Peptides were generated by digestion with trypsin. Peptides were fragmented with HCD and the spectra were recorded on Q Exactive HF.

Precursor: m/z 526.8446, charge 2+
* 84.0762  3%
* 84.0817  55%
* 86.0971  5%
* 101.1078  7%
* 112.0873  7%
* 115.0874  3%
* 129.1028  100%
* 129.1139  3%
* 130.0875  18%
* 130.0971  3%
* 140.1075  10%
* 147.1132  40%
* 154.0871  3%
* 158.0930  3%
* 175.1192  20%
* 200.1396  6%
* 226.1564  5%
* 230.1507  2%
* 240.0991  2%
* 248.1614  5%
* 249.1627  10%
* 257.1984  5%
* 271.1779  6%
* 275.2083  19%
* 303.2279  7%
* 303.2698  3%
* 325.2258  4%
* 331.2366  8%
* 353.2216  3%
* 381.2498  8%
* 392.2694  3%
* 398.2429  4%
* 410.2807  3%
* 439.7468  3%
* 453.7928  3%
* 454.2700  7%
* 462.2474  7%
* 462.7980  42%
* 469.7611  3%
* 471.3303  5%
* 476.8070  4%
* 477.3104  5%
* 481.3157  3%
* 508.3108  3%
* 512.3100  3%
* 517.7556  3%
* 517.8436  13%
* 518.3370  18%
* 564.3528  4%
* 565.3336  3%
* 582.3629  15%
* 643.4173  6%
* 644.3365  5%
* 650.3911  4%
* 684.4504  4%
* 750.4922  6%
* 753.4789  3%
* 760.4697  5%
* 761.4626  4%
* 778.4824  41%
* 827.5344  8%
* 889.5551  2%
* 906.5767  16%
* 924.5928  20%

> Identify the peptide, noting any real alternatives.
KPK(+56.03)ATPVKK
Chance of being right: 90%

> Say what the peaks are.
mz,ion
84.0817,immonium K-NH3
101.1078,a(1)+
129.1028,y(1)-H2O+
130.0875,y(1)-NH3+
147.1132,y(1)+
226.1564,b(2)+
257.1984,y(2)-H2O+
275.2083,y(2)+
325.2258,int. PVK
353.2216,int. PK(+56.03)A
392.2694,b(3)-H2O+
410.2807,b(3)+
453.7928,b(8)++
454.2700,int. PK(+56.03)AT
462.7980,y(8)++
471.3303,y(4)+
481.3157,b(4)+
517.8436,parent-H2O++
518.3370,parent-NH3++
564.3528,b(5)-H2O+
565.3336,b(5)-NH3+
582.3629,b(5)+
643.4173,y(6)+
650.3911,int. PK(+56.03)ATPV
750.4922,a(7)+
760.4697,b(7)-H2O+
761.4626,b(7)-NH3+
778.4824,b(7)+
827.5344,y(7)+
889.5551,b(8)-NH3+
906.5767,b(8)+
924.5928,y(8)+

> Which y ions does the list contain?
y1, y2, y4, y6, y7 and y8.

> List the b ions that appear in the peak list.
b2, b3, b4, b5, b7 and b8.

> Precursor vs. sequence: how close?
The mass error is -0.7 ppm, as the calculated m/z is 526.8450.